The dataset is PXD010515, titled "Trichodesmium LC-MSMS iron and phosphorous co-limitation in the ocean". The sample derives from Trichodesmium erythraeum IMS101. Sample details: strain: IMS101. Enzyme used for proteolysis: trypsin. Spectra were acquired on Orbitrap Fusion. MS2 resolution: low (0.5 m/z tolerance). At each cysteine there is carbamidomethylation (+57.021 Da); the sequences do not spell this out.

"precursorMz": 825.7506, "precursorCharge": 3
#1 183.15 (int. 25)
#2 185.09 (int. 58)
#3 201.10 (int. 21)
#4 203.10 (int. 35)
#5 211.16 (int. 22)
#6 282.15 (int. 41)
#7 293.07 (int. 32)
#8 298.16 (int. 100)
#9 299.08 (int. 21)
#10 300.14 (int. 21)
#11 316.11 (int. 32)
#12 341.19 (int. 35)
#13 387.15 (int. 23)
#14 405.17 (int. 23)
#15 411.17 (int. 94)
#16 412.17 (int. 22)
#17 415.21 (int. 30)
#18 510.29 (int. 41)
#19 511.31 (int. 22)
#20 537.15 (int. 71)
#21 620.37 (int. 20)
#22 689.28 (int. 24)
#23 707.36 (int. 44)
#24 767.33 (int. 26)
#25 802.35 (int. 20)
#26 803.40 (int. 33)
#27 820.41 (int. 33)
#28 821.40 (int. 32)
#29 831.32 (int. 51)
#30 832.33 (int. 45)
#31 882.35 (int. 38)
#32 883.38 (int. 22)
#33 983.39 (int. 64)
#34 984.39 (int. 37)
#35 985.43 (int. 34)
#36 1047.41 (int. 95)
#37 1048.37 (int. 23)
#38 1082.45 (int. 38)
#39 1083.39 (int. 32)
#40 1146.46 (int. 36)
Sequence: TTLVYEIPLAEVVTDFFDQM[Oxidation]K
Confidence in the match: 99%
Close rivals: none
Calculated monoisotopic mass: 2474.2291 Da
Error: +0.4 ppm
Matched intensity: 49%
Taxon: Trichodesmium erythraeum
Peak assignments: b2-H2O at 185.09, b2 at 203.10, b3-H2O at 298.16, b3 at 316.11, a4 at 387.15, y3-NH3 at 405.17, b4 at 415.21, y4 at 537.15, b6-H2O at 689.28, b6 at 707.36, b7-H2O at 802.35, b7 at 820.41, y6 at 831.32, y8 at 1047.41, y8 13C at 1048.37, b19-H2O++ at 1082.45, y9 at 1146.46